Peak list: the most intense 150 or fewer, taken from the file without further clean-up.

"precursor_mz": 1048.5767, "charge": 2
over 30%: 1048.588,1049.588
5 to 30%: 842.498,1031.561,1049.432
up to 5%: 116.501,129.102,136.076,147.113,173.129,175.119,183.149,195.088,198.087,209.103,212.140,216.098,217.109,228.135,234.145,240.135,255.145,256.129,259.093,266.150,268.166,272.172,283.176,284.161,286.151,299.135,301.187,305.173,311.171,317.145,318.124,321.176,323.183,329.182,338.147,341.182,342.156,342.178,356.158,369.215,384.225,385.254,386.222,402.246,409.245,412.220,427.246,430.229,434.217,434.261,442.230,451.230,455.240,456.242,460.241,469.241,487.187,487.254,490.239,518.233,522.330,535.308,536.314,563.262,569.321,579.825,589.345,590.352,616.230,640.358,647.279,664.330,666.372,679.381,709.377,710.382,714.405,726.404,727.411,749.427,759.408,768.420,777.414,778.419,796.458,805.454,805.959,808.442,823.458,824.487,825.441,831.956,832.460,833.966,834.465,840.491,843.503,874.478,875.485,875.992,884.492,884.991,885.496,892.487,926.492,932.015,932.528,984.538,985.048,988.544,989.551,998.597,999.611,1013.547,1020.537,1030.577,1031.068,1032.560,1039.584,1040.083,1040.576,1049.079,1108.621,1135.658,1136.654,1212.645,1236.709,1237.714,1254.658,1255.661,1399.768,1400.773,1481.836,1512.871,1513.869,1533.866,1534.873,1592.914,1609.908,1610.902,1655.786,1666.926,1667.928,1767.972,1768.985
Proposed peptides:
* AGSITGPLYTHRPPITISSK (0.99)
Modifications: none | Calculated monoisotopic mass: 2095.1426 Da | Backbone bonds with an ion: 14 of 19 | Taxon: Homo sapiens | Measured neutral mass: 2095.139 Da
Fragment annotation:
y1-H2O 129.102
imm. Y 136.076
y1 147.113
b3-H2O 198.087
b3 216.098
y2 234.145
internal-TGP 256.129
internal-GPL 268.166
a4 301.187
b4-H2O 311.171
y3 321.176
b4 329.182
internal-ITGP 369.215
internal-PPIT 409.245
b5-H2O 412.220
b5 430.229
y4 434.261
b6-H2O 469.241
b6 487.254
internal-PPITI 522.330
y5 535.308
y5 13C 536.314
b8-H2O 679.381
internal-PLYTHR 768.420
y14-H2O++ 796.458
y14++ 805.454
y14++ 13C 805.959
y8-H2O 824.487
b16++ 831.956
b16++ 13C 832.460
y15++ 833.966
y15++ 13C 834.465
y8 842.498
y8 13C 843.503
y16-H2O++ 875.485
y16-H2O++ 13C 875.992
y16++ 884.492
y16++ 13C 884.991
y16++ 13C2 885.496
b18++ 932.015
y17-NH3++ 932.528
y9 998.597
y10 1135.658
y10 13C 1136.654
y11 1236.709
y11 13C 1237.714
b12 1254.658
b12 13C 1255.661
y12 1399.768
y12 13C 1400.773
y14 1609.908
y14 13C 1610.902
y15 1666.926
y15 13C 1667.928
y16 1767.972
y16 13C 1768.985

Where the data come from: The sample under study is from Homo sapiens. Sample conditions: clinical group: histologically normal; time: adult; material: frontal cortex; extract: basic reversed-phase peptide fractionation; method: basic reversed-phase fractionation, LTQ Orbitrap Elite; fraction: 18. Fragmented using HCD.